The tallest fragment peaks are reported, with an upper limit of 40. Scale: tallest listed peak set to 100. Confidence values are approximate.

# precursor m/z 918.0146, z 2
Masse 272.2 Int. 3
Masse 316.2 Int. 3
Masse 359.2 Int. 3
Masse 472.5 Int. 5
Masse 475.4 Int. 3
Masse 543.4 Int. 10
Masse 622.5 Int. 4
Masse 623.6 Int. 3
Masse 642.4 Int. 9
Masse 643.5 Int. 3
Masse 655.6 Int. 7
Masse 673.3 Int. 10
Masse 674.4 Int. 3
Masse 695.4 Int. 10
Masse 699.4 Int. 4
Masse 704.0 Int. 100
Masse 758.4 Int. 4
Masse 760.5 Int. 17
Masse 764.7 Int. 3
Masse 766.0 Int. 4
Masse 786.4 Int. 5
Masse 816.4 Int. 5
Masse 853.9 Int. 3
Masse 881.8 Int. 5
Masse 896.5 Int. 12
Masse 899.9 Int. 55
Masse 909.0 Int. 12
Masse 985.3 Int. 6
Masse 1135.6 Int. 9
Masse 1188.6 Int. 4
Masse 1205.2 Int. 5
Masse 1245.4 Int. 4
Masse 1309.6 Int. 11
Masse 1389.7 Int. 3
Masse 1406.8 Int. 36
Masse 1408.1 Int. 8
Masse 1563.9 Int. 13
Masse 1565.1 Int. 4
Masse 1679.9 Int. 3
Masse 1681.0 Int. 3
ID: (ac)-SGELPPNINIK(tmt)EPR (99%)
PTMs: acetylation on the N-terminus and a TMT 6/10/11-plex tag on K11; Monoisotopic mass: 1834.0152 Da; Precursor mass error: -0.3 ppm; Share of listed intensity explained: 54%; Cleavages seen: 6 of 13; Source protein: Sideroflexin-1 (SFXN1, Q9H9B4); Measured neutral mass: 1834.015 Da; Residues the ladder does not order: S1-E3, P6-I8, N9-I10, K11-E12, P13-R14
Interpreted peaks:
  272.2 y(2)
  316.2 b(3)
  655.6 y(9)(2+)
  695.4 y(10)-H2O(2+) or y(10)-NH3(2+)
  704.0 y(10)(2+)
  758.4 y(4)
  760.5 y(11)(2+)
  909.0 parent-H2O(2+)
  985.3 y(6)
  1309.6 y(9)
  1389.7 y(10)-NH3
  1406.8 y(10)
  1563.9 b(12)

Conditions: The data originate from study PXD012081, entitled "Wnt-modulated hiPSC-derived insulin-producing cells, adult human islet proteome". The sample derives from Homo sapiens. Experimental condition: run type: fraction series; material: hiPSC-derived pancreatic endocrine cells and adult pancreatic islets (mixed in TMT pool); extract: basic pH reversed-phase peptide fraction. Digestion was done with trypsin. MS/MS on Orbitrap Fusion, fragmentation by CID. Expect fragment mass errors of up to 0.5 m/z.